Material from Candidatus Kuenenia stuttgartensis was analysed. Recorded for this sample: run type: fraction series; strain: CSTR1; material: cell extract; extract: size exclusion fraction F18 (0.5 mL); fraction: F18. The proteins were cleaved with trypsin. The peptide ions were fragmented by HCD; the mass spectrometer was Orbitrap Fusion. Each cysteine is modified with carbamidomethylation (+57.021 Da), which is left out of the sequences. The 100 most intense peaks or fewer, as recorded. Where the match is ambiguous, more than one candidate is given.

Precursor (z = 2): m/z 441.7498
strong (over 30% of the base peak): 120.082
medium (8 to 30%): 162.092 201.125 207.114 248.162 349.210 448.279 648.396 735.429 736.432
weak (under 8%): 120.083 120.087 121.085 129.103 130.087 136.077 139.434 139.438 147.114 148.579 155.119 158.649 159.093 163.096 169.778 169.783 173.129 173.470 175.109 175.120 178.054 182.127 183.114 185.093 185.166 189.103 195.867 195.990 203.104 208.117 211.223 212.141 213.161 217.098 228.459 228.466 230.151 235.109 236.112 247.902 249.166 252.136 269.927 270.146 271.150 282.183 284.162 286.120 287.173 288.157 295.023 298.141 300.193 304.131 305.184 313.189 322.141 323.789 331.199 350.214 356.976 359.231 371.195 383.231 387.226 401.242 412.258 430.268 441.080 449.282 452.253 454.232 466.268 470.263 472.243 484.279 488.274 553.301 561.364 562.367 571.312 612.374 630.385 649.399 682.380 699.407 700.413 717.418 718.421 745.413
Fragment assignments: y1 +K (147.114) | y2 +T (248.162) | y3 +T (349.210) | y4 +V (448.279) | y5 +I (561.364) | y6 +S (648.396) | y7 +S (735.429) | b2 +FS (235.109) | b3 +S (322.141) | y1-H2O (129.103) | y1-NH3 (130.087) | y2-H2O (230.151) | y3-H2O (331.199) | y4-H2O (430.268) | y6-H2O (630.385) | y7-H2O (717.418) | b2-H2O (217.098) | b3-H2O (304.131) | a2 (207.114) | internal SI-CO (173.129) | internal TT-CO (175.109) | internal SI-H2O (183.114) | internal TT-H2O (185.093) | internal IV-CO (185.166) | internal SI (201.125) | internal TT (203.104) | internal IV (213.161) | internal SSI-H2O (270.146) | internal SIV-H2O (282.183) | internal SSI (288.157) | internal SIV (300.193) | internal SSIV (387.226) | internal SIVT (401.242) | imm. F (120.082) | imm. F M+1 (121.085) | a2 M+1 (208.117) | b2 M+1 (236.112) | y2 M+1 (249.166) | internal SSI-H2O M+1 (271.150) | y3 M+1 (350.214) | y4 M+1 (449.282) | y5 M+1 (562.367) | y6 M+1 (649.399) | y7-H2O M+1 (718.421) | y7 M+1 (736.432)
First choice: FSSIVTTK (0.99)
Monoisotopic mass: 881.4858 Da
Error: -0.9 ppm
Bond coverage: 7 of 7
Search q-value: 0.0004